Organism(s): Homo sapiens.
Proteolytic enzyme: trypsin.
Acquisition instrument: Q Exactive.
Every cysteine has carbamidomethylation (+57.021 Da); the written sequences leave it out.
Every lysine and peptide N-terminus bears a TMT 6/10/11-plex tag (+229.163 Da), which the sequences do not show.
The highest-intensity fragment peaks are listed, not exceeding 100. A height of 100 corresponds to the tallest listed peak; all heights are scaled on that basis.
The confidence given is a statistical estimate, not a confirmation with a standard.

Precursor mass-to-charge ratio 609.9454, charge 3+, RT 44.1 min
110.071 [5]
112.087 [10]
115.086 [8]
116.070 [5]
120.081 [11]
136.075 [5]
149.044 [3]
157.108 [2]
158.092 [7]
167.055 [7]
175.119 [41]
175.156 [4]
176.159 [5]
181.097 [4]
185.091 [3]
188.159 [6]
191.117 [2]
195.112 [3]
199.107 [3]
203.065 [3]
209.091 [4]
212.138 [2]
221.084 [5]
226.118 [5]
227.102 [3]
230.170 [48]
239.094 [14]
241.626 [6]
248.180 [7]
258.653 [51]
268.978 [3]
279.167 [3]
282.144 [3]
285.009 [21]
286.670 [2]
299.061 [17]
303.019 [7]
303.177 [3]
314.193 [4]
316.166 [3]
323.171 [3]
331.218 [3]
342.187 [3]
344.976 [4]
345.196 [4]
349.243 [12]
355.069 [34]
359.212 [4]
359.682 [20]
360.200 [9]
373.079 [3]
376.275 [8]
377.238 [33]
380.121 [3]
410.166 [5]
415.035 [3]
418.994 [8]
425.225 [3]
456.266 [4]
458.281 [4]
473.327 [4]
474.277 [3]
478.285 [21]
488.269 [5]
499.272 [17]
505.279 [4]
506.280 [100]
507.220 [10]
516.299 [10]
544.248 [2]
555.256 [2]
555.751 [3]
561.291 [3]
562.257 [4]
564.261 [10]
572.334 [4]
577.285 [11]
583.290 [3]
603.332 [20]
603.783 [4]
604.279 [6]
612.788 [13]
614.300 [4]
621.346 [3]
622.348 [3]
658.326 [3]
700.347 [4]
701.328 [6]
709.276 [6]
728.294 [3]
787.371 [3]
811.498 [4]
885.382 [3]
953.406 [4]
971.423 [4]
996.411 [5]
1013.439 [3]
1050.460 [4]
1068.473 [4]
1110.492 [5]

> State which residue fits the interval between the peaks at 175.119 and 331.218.
Taking the difference yields 156.099, in agreement with arginine (R), residue mass 156.101.

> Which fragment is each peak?
  175.119 y1 +R
  331.218 y2 +R
  516.299 y4 +GQ
  258.653 y4 2+
  316.166 y5 2+ +D
  359.682 y6 2+ +S
  377.238 b1 +F
  506.280 b2 +E
  603.332 b3 +P
  157.108 y1-H2O
  158.092 y1-NH3
  314.193 y2-NH3
  499.272 y4-NH3
  614.300 y5-NH3
  700.347 y6-H2O
  701.328 y6-NH3
  564.261 y10-H3PO4 2+
  612.788 y11-H3PO4 2+
  488.269 b2-H2O
  349.243 a1
  478.285 a2
  577.285 precursor-H3PO4 3+
  195.112 int PP
  199.107 int EP-CO
  203.065 int DS
  209.091 int EP-H2O
  226.118 int PQ
  227.102 int EP
  323.171 int PPQ
  342.187 int GQR
  112.087 imm. R-NH3
  120.081 imm. F
  230.170 tag ion

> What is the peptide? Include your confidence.
FEPPQS[Phospho]DSDGQRR, almost certain

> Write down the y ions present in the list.
y1, y2, y4, y5 and y6.

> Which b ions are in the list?
b1, b2 and b3.

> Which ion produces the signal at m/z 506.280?
The signal at m/z 506.280 is annotated b2: the first 2 residues (FE), charge 1+.